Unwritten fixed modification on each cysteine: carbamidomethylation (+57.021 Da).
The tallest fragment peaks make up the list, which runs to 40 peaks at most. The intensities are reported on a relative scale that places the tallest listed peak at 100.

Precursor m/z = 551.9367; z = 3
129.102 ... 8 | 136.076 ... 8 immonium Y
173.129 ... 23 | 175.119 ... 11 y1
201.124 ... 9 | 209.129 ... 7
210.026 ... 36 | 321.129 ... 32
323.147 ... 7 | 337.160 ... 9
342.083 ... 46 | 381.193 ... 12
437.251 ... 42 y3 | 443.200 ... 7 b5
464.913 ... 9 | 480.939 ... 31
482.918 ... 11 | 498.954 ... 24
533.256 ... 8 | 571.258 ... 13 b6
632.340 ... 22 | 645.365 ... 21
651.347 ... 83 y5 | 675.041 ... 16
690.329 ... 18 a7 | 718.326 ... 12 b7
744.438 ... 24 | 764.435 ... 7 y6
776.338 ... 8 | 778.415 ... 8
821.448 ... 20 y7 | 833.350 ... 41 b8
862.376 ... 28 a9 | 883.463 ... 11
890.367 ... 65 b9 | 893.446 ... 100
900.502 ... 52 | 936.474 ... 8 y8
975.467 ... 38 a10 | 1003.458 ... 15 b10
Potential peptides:
- GGGDRQFN[+0.9840]GLVDVYR [confident, 99%]
Modifications: deamidation on N8
Calculated monoisotopic mass: 1652.7907 Da
Matched intensity: 44%
Source protein: ADP,ATP carrier protein (ABT, P27080)
Position in protein: 150-164
Order not shown by the fragments: G1-R5, V11-D12, V13-Y14

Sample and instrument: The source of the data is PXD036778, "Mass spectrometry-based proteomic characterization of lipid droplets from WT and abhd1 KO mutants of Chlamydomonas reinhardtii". The sample is from Chlamydomonas reinhardtii. Sample details: material: isolated lipid droplets; treatment: nitrogen starvation; genotype: abhd1-2 knockout. Cleaved with trypsin. MS instrument: Q Exactive HF.